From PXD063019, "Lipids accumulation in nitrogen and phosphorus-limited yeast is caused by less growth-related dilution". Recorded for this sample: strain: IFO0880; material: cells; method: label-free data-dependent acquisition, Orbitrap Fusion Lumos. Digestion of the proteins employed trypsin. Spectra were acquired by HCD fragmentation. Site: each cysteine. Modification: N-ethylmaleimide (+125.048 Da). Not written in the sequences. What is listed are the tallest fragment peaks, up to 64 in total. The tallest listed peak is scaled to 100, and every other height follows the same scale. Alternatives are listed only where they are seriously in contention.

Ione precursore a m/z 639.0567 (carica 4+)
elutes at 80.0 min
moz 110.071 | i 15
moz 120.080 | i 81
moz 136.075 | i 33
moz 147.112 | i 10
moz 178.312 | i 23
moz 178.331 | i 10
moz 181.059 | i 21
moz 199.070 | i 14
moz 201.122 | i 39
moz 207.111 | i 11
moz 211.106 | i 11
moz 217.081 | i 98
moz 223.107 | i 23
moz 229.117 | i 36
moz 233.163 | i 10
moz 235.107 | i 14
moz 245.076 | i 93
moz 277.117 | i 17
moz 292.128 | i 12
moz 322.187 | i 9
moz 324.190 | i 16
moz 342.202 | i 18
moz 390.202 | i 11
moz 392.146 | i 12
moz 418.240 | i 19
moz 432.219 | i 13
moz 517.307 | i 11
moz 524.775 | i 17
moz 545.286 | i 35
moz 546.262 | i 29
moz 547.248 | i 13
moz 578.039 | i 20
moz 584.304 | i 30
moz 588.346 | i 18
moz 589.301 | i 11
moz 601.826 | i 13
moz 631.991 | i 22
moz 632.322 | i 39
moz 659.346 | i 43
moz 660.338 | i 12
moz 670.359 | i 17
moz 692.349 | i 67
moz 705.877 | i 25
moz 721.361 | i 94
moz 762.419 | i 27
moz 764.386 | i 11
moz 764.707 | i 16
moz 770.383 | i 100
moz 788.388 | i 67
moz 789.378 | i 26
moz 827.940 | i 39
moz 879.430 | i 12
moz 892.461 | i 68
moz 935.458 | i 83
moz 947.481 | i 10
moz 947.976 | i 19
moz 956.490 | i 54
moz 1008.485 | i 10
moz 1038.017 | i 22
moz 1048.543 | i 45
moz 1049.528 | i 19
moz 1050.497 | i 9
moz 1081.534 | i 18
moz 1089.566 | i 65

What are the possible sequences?
DEFSYQEMIAHLPLASHPNPEK
How sure: 0.99
Close rivals: nothing close

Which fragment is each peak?
y20^3 770.383 | a2 217.081 | y6 721.361 | b2 245.076 | F immonium 120.080 | y16^2 892.461 | y18^3 692.349 | y10 1089.566 | y17^2 956.490 | y15^2 827.940 | y10^2 545.286 | Y immonium 136.075 | y5 584.304 | y14^2 762.419 | y13^2 705.877 | y18^2 1038.017 | y20^4 578.039 | y17-NH3^2 947.976 | y19^2 1081.534 | y12^2 670.359 | internal EF 277.117 | H immonium 110.071 | internal FS 235.107 | y11^2 601.826 | b3 392.146 | internal YQ 292.128 | y8 879.430 | internal FS-CO 207.111 | y17-H2O^2 947.481 | y1 147.112 | internal IAH 322.187